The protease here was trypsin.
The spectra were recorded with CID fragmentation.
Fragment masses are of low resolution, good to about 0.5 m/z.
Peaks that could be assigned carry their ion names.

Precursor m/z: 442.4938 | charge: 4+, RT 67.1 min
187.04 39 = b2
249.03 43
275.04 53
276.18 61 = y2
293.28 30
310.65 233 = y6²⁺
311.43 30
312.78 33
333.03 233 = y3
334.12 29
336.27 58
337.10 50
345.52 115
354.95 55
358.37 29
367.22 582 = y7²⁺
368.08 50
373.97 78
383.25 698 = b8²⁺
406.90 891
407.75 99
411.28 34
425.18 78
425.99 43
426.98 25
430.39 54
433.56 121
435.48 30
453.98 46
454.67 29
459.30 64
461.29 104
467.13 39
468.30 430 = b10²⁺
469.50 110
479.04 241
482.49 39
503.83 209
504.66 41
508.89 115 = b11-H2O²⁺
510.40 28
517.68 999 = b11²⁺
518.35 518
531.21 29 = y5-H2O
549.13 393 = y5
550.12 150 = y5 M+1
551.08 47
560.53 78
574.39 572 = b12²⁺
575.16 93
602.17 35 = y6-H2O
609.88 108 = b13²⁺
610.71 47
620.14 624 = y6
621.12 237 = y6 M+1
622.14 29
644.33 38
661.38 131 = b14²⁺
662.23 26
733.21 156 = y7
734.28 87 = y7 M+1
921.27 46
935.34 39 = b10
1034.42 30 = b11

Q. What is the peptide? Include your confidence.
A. VSHALAEGLGVIACIGEK (confidence 99%)